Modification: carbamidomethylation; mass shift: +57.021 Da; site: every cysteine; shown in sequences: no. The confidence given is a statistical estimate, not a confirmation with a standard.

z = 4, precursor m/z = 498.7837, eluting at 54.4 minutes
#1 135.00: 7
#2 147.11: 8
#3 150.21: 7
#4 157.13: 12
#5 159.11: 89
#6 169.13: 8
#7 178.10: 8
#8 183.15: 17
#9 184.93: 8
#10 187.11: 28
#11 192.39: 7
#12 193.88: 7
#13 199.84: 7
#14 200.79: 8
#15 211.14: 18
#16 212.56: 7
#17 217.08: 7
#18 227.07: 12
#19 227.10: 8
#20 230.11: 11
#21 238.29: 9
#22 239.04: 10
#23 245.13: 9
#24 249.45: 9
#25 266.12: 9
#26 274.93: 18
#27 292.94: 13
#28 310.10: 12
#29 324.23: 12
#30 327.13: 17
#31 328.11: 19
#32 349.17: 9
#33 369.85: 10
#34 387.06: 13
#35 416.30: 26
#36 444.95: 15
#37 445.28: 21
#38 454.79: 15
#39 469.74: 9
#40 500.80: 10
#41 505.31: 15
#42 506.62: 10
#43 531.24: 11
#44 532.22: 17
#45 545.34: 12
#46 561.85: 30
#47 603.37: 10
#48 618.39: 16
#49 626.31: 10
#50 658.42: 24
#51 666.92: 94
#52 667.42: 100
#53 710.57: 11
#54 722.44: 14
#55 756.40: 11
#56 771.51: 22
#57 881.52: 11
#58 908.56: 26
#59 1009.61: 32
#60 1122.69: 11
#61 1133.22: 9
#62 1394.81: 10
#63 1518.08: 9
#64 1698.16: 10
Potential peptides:
- SVEDTQPLITHLIELRK 99%
Precursor error: +0.3 ppm
Explained intensity: 63%
Cleavages seen: 12 of 16
Protein match: Sec-independent protein translocase protein TatC (tatC, P69424)
Assignments:
- y1, 147.11
- a2, 159.11
- internal PL-CO, 183.15
- b2, 187.11
- internal PL, 211.14
- internal DT, 217.08
- internal TQ, 230.11
- internal PLI, 324.23
- y3, 416.30
- y11 3+, 444.95
- y11 3+ isotope, 445.28
- y7 2+, 454.79
- y8 2+, 505.31
- b5, 532.22
- y4, 545.34
- y9 2+, 561.85
- y10 2+, 618.39
- y5, 658.42
- y11 2+, 666.92
- y11 2+ isotope, 667.42
- y12-NH3 2+, 722.44
- y6, 771.51
- y7, 908.56
- y8, 1009.61
- y9, 1122.69

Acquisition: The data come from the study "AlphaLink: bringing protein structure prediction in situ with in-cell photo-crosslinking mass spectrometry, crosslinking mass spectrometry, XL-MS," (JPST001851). Sample species: Escherichia coli. Conditions of this sample: run type: fraction series; strain: K12; material: cells; treatment: photo-leucine labelling and in-cell UV crosslinking; dose: 0.75 mM photo-leucine; time: 22 h growth; medium: M9 minimal medium with 0.2% glucose; extract: membrane fraction, crosslinked peptides enriched by SCX and SEC; fraction: SCX20_SEC10. Proteolytic enzyme: trypsin. Acquisition was done on Orbitrap Fusion Lumos.